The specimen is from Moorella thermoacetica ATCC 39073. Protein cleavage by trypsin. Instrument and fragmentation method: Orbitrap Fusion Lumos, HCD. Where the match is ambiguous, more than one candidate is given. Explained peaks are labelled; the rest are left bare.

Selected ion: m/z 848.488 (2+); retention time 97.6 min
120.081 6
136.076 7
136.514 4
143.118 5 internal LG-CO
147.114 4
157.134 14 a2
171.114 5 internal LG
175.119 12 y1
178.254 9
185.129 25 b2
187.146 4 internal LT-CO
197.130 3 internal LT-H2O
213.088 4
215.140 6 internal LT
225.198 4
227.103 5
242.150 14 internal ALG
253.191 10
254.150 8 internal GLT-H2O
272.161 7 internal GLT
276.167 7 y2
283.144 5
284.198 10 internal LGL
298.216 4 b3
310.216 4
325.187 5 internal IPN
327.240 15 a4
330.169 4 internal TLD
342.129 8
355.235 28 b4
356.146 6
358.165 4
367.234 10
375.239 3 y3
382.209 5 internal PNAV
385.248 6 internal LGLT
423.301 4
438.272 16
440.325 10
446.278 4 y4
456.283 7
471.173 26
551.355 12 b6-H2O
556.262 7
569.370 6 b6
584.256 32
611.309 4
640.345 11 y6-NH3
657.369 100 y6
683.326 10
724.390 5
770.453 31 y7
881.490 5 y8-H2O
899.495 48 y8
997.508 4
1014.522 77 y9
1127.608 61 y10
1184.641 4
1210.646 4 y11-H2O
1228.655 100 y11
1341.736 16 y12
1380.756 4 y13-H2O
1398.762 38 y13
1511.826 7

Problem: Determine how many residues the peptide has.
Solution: 16 residues.

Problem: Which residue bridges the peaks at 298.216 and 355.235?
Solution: The gap equals 57.019 and corresponds to glycine (G), which has a residue mass of 57.021.

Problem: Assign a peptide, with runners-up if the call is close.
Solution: IALGLTLDEIPNAVTR (prob. 99%)

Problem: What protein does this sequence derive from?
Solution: Carbamoyl phosphate synthase large chain (carB, Q2RK40), residues 315 to 330 (shared; other genes: 2).

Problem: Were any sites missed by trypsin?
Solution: No, none.

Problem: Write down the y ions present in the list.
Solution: y1, y2, y3, y4, y6, y7, y8, y9, y10, y11, y12 and y13.